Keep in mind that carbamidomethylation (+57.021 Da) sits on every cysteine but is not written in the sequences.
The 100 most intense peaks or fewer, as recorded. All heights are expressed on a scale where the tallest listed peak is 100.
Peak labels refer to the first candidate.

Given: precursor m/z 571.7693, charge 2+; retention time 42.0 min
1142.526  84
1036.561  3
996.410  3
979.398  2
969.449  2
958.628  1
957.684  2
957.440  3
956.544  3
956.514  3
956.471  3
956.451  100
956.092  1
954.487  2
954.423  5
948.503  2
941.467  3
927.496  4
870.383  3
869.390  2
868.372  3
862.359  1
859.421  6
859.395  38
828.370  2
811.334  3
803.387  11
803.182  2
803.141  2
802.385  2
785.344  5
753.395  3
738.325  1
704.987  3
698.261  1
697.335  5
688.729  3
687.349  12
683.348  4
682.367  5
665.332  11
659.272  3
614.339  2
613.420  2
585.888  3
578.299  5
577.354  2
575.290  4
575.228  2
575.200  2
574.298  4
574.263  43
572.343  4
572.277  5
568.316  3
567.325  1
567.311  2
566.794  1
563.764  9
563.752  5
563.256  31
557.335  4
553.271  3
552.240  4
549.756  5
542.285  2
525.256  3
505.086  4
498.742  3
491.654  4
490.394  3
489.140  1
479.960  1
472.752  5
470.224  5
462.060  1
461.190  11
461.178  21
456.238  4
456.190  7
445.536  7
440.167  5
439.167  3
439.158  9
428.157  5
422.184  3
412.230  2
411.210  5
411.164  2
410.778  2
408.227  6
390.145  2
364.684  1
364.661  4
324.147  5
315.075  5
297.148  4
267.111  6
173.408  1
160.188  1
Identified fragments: 390.145 y2 | 461.178 y3 | 574.263 y4 | 687.349 y5 | 802.385 y6 | 859.395 y7 | 956.451 y8 | 456.190 b4 | 682.367 b6 | 753.395 b7 | 996.410 b8 | 785.344 y6-NH3 | 470.224 y8-NH3++ | 563.256 precursor-NH3++ | 1142.526 precursor | 315.075 internal-AY(+79.97) | 428.157 internal-LAY(+79.97) | 567.311 internal-PGDILA
Peptide call: WPGDILAY(+79.97)K
Confidence: high, 99%
Mods: phosphorylation on Y8 | Chemical formula: C52H76N11O16P | Precursor mass error: +2.7 ppm | Bonds covered: 8 of 8 | Taxon: Homo sapiens | Order not shown by the fragments: none

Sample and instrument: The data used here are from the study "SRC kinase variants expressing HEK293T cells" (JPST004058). Biological source: Homo sapiens. Enzymatic digestion was performed using trypsin.